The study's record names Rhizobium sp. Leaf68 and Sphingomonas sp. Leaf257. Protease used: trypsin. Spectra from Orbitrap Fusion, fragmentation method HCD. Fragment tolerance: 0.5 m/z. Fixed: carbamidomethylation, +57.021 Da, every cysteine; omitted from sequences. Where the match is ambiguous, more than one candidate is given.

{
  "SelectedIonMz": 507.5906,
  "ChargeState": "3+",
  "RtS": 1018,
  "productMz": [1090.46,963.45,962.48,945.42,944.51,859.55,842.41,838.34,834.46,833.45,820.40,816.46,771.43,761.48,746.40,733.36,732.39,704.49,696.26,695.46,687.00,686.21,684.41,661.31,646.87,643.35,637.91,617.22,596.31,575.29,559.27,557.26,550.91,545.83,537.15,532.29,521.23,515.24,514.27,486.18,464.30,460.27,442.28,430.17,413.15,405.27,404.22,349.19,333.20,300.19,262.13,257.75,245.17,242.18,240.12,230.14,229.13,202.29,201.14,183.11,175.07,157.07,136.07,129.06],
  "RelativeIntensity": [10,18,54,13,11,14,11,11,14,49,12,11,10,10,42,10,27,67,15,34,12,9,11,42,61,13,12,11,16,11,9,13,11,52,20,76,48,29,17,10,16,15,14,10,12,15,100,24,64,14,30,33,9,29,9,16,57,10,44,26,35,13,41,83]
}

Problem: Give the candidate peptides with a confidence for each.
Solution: IDTTKETAEQAASR
Confidence in the match: 99%
Not ruled out: nothing close

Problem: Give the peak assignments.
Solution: 175.07 = y1, 262.13 = y2, 333.20 = y3, 404.22 = y4, 532.29 = y5, 661.31 = y6, 732.39 = y7, 833.45 = y8, 962.48 = y9, 1090.46 = y10, 545.83 = y10 2+, 596.31 = y11 2+, 646.87 = y12 2+, 704.49 = y13 2+, 229.13 = b2, 157.07 = y1-H2O, 245.17 = y2-NH3, 514.27 = y5-H2O, 515.24 = y5-NH3, 643.35 = y6-H2O, 945.42 = y9-NH3, 413.15 = b4-H2O, 771.43 = b7-H2O, 842.41 = b8-H2O, 201.14 = a2, 559.27 = b5 or b10 2+, 405.27 = y4 isotope, 733.36 = y7 isotope, 834.46 = y8 isotope, 963.45 = y9 isotope

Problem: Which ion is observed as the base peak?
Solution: m/z 404.22 corresponds to y4, i.e. the last 4 residues (AASR), charge 1+.

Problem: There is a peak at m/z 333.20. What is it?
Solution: m/z 333.20 is due to y3, that is, the last 3 residues (ASR), charge 1+.

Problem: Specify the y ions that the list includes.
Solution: y1, y2, y3, y4, y5, y6, y7, y8, y9, y10, y11, y12 and y13.

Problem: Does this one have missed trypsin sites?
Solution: Missed after K5; count 1.